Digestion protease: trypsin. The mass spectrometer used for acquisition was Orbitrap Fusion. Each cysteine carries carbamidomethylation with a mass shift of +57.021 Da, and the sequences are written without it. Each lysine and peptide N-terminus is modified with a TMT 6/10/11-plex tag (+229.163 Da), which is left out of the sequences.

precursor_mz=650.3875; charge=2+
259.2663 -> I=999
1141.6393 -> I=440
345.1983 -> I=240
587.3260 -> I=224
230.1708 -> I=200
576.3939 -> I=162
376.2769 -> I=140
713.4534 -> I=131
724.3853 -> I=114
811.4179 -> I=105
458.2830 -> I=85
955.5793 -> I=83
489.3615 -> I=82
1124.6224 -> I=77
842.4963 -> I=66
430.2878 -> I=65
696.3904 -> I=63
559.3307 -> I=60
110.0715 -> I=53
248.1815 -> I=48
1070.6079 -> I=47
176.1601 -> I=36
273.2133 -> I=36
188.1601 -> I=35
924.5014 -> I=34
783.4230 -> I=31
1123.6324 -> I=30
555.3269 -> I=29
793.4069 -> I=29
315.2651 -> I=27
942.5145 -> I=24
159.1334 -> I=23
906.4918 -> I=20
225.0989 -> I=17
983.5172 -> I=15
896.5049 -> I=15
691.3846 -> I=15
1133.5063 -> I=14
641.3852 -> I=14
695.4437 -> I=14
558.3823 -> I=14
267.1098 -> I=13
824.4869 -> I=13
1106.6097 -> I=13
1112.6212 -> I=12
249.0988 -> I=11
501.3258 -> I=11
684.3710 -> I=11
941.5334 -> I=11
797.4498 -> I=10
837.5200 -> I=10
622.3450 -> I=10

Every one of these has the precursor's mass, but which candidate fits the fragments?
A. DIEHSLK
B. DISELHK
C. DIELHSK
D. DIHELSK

DIEHSLK (A).

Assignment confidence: near certain
Matched peaks:
376.28 y1
489.36 y2
576.39 y3
713.45 y4
842.50 y5
955.58 y6
345.20 b1
458.28 b2
587.33 b3
724.39 b4
811.42 b5
924.50 b6
558.38 y3-18
695.44 y4-18
824.49 y5-18
793.41 b5-18
906.49 b6-18
430.29 a2
559.33 a3
696.39 a4
783.42 a5
896.50 a6
641.39 precursor-18^2+
225.10 int(HS)
249.10 int(EH-18)
267.11 int(EH)
110.07 H immonium
230.17 whole tag